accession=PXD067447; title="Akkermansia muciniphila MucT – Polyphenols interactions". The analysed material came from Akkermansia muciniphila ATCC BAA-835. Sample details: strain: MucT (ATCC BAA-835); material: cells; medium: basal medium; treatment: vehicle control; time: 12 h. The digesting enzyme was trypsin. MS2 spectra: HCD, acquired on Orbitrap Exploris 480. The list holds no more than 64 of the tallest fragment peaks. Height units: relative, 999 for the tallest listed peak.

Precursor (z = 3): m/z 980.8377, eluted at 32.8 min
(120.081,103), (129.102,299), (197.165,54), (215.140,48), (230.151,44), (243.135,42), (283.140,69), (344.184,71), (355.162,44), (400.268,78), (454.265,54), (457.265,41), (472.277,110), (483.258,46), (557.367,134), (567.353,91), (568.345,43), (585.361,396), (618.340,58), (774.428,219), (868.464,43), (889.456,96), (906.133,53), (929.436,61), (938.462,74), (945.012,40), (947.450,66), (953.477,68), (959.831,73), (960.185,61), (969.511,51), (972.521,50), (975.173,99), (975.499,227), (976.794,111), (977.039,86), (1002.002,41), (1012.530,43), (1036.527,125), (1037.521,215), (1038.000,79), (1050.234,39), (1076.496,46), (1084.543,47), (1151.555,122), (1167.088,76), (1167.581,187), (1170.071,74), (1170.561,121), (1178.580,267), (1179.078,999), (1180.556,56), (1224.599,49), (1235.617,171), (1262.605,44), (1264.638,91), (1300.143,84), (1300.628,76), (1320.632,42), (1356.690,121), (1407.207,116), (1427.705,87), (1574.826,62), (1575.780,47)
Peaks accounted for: 400.27 y3 | 618.34 y5 | 774.43 y7 | 889.46 y8 | 1036.53 y9 | 1151.56 y10 | 1264.64 y11 | 1427.71 y12 | 1178.58 y21++ | 230.15 b2 | 472.28 b4 | 585.36 b5 | 129.10 y1-H2O | 1170.07 y21-NH3++ | 454.27 b4-H2O | 567.35 b5-H2O | 1262.61 b23-NH3++ | 557.37 a5 | 975.17 precursor-NH3+++ | 344.18 int(TLE) | 355.16 int(PADA) | 457.27 int(TLEI) | 483.26 int(PADAK) | 120.08 imm. F | 975.50 precursor-NH3+++ isotope
Hits:
#1 KTLEIPADAKGNQFYLDFDGVMSRPK, probable, 90%
PTMs: none; Molecular formula: C132H206N34O40S; Theoretical neutral mass: 2939.4851 Da; Mass error: +2.1 ppm; Matched intensity: 44%; Bond coverage: 11 of 25; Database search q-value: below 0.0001; Precursor neutral mass: 2939.491 Da